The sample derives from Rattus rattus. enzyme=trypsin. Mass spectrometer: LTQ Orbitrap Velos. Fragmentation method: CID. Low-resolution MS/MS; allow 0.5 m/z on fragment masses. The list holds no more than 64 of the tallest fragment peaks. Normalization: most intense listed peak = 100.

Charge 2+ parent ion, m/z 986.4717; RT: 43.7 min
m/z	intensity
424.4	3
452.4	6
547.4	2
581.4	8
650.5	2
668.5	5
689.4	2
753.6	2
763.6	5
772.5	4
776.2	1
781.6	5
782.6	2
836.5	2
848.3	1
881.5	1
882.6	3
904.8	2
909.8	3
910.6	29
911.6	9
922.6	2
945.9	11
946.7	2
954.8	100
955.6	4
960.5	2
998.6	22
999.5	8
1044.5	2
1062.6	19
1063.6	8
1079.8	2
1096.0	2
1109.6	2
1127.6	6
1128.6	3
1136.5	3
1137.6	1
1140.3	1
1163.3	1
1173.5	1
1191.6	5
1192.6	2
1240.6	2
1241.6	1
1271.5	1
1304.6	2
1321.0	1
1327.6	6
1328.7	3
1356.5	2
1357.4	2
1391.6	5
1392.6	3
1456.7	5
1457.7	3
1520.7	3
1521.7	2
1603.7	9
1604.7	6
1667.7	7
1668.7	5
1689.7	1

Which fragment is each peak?
- 910.6: b5
- 1062.6: y9
- 911.6: b5 M+1
- 581.4: b2
- 1063.6: y9 M+1
- 452.4: b1
- 1191.6: y10
- 763.6: b4-H2O
- 781.6: b4
- 668.5: b3
- 1391.6: y12
- 1136.5: b7
- 1520.7: y13
- 882.6: a5
- 1392.6: y12 M+1
- 424.4: a1
- 1192.6: y10 M+1
- 1521.7: y13 M+1
- 650.5: b3-H2O
- 782.6: b4 M+1
- 1044.5: y9-H2O
- 689.4: y6
- 1137.6: b7 M+1
- 1173.5: y10-H2O

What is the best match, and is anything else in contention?
[+304.2054]-FESLEPEM[+15.9949]NNQASR [99%]